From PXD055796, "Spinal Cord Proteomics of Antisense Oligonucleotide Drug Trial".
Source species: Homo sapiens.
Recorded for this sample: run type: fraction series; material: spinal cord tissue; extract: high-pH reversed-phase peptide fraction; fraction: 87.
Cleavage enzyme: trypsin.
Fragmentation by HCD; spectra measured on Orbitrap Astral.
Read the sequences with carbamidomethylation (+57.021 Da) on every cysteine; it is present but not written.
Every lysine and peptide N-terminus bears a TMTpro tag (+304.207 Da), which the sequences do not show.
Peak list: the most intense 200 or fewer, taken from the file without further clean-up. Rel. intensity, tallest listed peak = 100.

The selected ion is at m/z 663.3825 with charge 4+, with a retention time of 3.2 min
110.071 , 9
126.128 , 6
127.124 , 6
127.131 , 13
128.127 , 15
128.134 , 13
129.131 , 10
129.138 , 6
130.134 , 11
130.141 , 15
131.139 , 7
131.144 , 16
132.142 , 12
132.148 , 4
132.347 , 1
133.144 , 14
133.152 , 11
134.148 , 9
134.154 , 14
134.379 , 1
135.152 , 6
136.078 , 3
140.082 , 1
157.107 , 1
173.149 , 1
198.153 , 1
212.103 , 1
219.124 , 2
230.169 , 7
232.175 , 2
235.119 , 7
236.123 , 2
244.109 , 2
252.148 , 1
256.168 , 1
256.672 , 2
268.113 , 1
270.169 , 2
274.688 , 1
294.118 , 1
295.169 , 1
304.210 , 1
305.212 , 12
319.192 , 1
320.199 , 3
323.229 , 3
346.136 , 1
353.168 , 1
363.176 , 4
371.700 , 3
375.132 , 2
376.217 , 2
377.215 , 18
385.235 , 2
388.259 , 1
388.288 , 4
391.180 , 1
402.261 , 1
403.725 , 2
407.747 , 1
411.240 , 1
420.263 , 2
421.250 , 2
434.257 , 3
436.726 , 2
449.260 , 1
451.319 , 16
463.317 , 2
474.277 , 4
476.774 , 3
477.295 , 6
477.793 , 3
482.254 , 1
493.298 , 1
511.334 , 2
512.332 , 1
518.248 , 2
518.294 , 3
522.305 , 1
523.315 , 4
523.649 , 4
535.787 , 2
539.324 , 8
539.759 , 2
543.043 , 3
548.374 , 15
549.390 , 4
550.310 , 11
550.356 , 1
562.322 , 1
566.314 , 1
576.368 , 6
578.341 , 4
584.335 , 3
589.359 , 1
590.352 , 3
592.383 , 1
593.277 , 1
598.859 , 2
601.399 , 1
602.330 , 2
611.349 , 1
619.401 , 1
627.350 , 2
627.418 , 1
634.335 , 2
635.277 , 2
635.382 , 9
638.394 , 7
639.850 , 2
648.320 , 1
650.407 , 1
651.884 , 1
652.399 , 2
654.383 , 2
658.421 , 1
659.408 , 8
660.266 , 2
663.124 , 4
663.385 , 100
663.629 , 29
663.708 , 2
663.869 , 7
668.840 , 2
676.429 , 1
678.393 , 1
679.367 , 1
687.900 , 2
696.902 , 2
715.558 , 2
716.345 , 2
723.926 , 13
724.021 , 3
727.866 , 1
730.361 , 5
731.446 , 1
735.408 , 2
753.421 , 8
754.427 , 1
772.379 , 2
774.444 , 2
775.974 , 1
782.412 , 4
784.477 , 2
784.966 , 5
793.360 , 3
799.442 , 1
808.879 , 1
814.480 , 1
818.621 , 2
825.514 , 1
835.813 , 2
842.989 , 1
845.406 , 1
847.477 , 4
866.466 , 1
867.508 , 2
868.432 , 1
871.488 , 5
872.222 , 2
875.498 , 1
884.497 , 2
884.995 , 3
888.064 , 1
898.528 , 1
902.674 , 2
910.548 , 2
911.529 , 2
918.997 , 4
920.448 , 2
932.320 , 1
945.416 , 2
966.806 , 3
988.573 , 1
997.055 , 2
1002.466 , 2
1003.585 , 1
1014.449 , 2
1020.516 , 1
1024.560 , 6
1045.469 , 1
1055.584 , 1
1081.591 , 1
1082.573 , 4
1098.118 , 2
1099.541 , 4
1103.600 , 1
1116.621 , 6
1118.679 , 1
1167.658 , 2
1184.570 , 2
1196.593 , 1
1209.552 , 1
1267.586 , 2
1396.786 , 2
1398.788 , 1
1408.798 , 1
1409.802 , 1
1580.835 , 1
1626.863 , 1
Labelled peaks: y1 = 451.32, y2 = 548.37, y2²⁺ = 274.69, y3 = 676.43, y5 = 910.55, y8²⁺ = 784.97, y8³⁺ = 523.65, b1 = 402.26, b2 = 539.32, b2²⁺ = 270.17, b3 = 638.39, b4 = 753.42, b4²⁺ = 377.22, b7 = 1082.57, y3-H2O = 658.42, y3-NH3 = 659.41, y8-H2O²⁺ = 775.97, y10-NH3²⁺ = 884.50, y14-NH3²⁺ = 1116.62, b4-H2O = 735.41, a2 = 511.33, p⁴⁺ = 663.39, int(PHQ) = 363.18, immonium H = 110.07, intact tag = 305.21, reporter ion = 126.13, reporter ion = 127.12, reporter ion = 127.13, reporter ion = 128.13, reporter ion = 128.13, reporter ion = 129.13, reporter ion = 129.14, reporter ion = 130.13, reporter ion = 130.14, reporter ion = 131.14, reporter ion = 131.14, reporter ion = 132.14, reporter ion = 132.15, reporter ion = 133.14, reporter ion = 133.15, reporter ion = 134.15, reporter ion = 134.15, reporter ion = 135.15, p⁴⁺ M+1 = 663.63, b4 M+1 = 754.43, y10-NH3²⁺ M+1 = 885.00
Putative IDs:
#1 PHVDITDPEKPHQPK | confident, 99%
Mods: only the fixed ones
Molecular formula: C101[13C]21H195N25[15N]6O33
Cleavages seen: 9 of 14
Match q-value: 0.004
From protein: Isoform 2 of NADH dehydrogenase [ubiquinone] flavoprotein 3, mitochondrial (NDUFV3, P56181-2)
Residues: 214-228
Species: Homo sapiens